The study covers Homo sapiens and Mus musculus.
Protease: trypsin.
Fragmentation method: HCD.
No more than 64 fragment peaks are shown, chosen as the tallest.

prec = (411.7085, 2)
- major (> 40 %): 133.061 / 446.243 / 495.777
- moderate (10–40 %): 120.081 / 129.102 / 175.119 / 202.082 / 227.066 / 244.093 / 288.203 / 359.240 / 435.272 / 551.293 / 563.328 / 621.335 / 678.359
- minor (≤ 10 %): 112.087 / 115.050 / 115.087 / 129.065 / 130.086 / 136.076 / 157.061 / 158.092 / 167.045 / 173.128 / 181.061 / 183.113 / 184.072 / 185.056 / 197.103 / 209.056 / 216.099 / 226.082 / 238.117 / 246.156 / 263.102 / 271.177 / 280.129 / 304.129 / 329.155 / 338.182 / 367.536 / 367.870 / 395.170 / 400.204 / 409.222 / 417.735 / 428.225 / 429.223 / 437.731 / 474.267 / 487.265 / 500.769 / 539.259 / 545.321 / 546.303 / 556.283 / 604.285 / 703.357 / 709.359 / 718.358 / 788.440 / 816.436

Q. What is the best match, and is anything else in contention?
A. SNFDLAR (confidence 99%)

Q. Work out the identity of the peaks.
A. imm R-NH3 at 112.09, imm F at 120.08, y1-NH3+ at 158.09, y1+ at 175.12, b2-H2O+ at 184.07, b2-NH3+ at 185.06, b2+ at 202.08, y2+ at 246.16, y3+ at 359.24, y4+ at 474.27, y5+ at 621.34, y6-NH3+ at 718.36
Likely co-fragmented peptide: DQVGRDQFLR (3+, m/z 411.88): b2+ at 244.09, y2+ at 288.20, y3+ at 435.27, b5+ at 556.28, y4+ at 563.33, y5+ at 678.36